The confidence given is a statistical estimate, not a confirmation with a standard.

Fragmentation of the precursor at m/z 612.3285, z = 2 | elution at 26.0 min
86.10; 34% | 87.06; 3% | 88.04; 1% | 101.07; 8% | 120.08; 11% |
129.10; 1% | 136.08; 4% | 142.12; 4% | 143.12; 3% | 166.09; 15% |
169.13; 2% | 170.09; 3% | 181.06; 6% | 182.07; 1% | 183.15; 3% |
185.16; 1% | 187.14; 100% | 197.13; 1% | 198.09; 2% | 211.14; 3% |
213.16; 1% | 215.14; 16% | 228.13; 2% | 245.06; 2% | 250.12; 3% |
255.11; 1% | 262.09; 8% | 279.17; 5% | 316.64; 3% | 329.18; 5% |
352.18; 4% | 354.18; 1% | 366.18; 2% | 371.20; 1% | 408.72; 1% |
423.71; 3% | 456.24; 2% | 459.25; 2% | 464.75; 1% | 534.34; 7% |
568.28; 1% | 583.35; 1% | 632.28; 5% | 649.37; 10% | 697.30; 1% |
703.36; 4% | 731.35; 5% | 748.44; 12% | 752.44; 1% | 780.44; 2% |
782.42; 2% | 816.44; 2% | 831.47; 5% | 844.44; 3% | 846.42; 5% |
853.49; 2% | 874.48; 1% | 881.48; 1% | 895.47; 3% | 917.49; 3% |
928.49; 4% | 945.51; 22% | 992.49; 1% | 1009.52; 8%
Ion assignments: 166.09 y1 +F, 279.17 y2 +L, 534.34 y4 +RV, 649.37 y5 +D, 748.44 y6 +V, 895.47 y7 +M[Oxidation], 1009.52 y8 +N, 215.14 b2 +TI, 329.18 b3 +N, 846.42 b7, 423.71 b7^2+, 831.47 y7-CH4SO, 945.51 y8-CH4SO, 992.49 y8-NH3, 197.13 b2-H2O, 782.42 b7-CH4SO, 881.48 b8-CH4SO, 187.14 a2, 185.16 int. VL-CO, 213.16 int. VL, 228.13 int. IN, 262.09 int. NM[Oxidation], 371.20 int. VDR, 86.10 immonium L/I, 87.06 immonium N, 88.04 immonium D, 120.08 immonium F
Top candidate: TINM[Oxidation]VDRVLF
Confidence: firm, 99%
Mass error: +3.6 ppm; Backbone bonds with an ion: 8 of 9; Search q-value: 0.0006; Measured neutral mass: 1222.642 Da; Order not shown by the fragments: T1-I2

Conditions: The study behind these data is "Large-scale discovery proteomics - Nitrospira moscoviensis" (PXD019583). The sample was taken from Nitrospira moscoviensis. Conditions of this sample: strain: M-1; genome: NZ_CP011801.1; material: cells; medium: NOB mineral salts medium with nitrite; setting: membrane bioreactor, steady state; extract: membrane protein fraction (DDM solubilised). The digesting enzyme was chymotrypsin. Instrument for these spectra: Q Exactive.